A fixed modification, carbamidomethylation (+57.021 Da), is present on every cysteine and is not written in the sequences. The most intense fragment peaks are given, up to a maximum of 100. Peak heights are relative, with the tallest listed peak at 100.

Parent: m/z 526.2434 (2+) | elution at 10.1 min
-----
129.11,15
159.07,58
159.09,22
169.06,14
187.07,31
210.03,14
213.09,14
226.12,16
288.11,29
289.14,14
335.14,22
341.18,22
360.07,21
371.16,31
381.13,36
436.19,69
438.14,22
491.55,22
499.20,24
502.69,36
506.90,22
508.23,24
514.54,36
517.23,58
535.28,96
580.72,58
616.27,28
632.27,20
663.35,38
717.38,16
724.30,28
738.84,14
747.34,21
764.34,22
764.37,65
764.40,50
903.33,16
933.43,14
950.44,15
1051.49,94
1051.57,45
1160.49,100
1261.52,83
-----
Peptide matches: {"TGETQVTCR": "99%"}
Mass error: -4.0 ppm
Bond coverage: 7 of 8
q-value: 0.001
Protein's organism: Opisthorchis viverrini
Measured neutral mass: 1050.472 Da
Order taken from the database: C8-R9
Interpreted peaks:
m/z 129.11: immonium R
m/z 159.07: b2
m/z 288.11: b3
m/z 335.14: y2
m/z 371.16: b4-H2O
m/z 436.19: y3
m/z 499.20: b5-H2O
m/z 517.23: b5
m/z 535.28: y4
m/z 663.35: y5
m/z 747.34: y6-NH3
m/z 764.37: y6
m/z 933.43: y8-NH3
m/z 950.44: y8
m/z 1051.49: parent

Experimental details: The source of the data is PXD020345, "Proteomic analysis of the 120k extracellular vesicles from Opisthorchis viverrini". Sampled organism(s): Opisthorchis viverrini. Recorded for this sample: material: 120k extracellular vesicles from adult worm excretory/secretory products; medium: RPMI 1640 with 1% glucose; extract: intravesicular cargo proteins (sonication release); fraction: gel slice 5. For digestion, trypsin was used. Instrument used: TripleTOF 6600.